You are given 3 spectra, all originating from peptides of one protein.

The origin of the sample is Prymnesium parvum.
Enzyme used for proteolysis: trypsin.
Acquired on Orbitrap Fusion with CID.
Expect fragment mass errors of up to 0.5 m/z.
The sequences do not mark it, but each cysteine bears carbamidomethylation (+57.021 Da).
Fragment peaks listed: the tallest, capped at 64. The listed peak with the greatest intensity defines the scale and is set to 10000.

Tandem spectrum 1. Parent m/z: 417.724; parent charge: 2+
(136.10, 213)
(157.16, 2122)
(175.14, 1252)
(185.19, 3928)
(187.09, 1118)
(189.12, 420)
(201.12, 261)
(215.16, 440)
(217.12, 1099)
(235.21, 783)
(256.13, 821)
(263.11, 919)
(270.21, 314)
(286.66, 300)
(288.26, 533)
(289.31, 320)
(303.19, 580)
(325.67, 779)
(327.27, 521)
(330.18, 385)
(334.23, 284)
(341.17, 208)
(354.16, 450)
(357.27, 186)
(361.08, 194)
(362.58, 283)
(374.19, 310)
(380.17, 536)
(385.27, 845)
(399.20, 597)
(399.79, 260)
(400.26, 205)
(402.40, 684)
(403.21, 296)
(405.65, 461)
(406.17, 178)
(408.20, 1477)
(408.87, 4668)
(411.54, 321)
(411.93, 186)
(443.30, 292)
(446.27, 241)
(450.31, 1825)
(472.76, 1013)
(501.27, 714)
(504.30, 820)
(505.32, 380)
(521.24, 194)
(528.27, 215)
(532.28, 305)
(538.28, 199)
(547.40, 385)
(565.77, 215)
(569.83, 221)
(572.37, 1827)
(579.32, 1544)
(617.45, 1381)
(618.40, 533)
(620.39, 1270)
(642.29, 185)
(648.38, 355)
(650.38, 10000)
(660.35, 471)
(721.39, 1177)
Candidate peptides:
1. LAAEFQR - very strong
Fragment annotation:
157.16,a(2) or y(1)-H2O
175.14,y(1)
185.19,b(2)
256.13,b(3)
303.19,y(2)
385.27,b(4)
408.87,parent-H2O++
450.31,y(3)
504.30,a(5)
532.28,b(5)
579.32,y(4)
650.38,y(5)
660.35,b(6)
721.39,y(6)

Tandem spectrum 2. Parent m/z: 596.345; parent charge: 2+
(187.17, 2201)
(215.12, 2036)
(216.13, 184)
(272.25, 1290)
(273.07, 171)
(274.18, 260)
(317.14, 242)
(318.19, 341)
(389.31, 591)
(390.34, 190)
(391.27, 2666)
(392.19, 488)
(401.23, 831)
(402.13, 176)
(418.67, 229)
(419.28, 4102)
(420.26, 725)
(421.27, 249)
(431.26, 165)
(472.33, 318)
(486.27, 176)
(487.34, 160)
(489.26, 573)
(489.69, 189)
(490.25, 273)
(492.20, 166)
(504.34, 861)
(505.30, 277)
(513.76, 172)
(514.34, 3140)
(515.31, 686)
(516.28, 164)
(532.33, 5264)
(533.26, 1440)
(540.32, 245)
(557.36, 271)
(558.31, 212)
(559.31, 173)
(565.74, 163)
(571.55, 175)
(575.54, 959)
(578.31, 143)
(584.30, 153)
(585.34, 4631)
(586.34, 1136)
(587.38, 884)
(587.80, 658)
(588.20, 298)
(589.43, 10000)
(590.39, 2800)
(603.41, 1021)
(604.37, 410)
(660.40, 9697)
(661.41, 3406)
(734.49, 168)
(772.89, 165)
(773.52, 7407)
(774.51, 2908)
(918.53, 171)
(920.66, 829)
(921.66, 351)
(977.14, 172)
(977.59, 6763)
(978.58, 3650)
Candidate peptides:
1. TLGFLAPAFVR - very strong
Fragment annotation:
187.17,a(2)
215.12,b(2)
272.25,b(3)
274.18,y(2)
391.27,a(4)
401.23,b(4)-H2O
402.13,b(4)-H2O M+1
419.28,b(4)
420.26,b(4) M+1
421.27,y(3)
489.26,y(9)++
504.34,a(5)
514.34,b(5)-H2O
515.31,b(5)-H2O M+1
532.33,b(5)
533.26,b(5) M+1
585.34,b(6)-H2O
586.34,b(6)-H2O M+1
589.43,y(5)
590.39,y(5) M+1
603.41,b(6)
604.37,b(6) M+1
660.40,y(6)
661.41,y(6) M+1
773.52,y(7)
774.51,y(7) M+1
918.53,b(9)
920.66,y(8)
921.66,y(8) M+1
977.59,y(9)
978.58,y(9) M+1

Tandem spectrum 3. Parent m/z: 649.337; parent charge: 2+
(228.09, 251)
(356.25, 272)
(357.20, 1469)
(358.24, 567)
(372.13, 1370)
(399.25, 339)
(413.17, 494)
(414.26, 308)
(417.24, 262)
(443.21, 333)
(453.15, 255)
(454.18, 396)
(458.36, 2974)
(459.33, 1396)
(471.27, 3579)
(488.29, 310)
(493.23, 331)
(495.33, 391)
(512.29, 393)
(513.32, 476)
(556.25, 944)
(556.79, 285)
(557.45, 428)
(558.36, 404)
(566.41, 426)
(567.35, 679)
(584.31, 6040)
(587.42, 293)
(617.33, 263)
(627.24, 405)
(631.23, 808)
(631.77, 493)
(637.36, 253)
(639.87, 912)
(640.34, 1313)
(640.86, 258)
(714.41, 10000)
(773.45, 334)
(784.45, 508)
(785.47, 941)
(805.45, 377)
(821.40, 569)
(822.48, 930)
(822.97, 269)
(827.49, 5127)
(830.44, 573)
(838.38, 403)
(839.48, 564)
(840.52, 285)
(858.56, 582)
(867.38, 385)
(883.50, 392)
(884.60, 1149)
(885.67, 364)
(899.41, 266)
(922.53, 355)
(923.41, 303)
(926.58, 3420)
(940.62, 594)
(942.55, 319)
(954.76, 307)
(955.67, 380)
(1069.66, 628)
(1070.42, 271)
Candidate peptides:
1. DAGQVIPEALER - very strong
Fragment annotation:
372.13,b(4)
399.25,y(3)-H2O
417.24,y(3)
443.21,a(5)
453.15,b(5)-H2O
454.18,b(5)-NH3
471.27,b(5)
488.29,y(4)
556.25,y(10)++ or a(6)
566.41,b(6)-H2O
567.35,b(6)-NH3
584.31,b(6)
617.33,y(5)
640.34,parent-H2O++
714.41,y(6)
827.49,y(7)
926.58,y(8)

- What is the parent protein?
  RNA helicase (AB1Y20_004326, A0AB34IXT6).

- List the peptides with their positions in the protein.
  TLGFLAPAFVR (129-139), LAAEFQR (272-278), DAGQVIPEALER (445-456).

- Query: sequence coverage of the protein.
  Sequence coverage: 30/509 residues, 6%.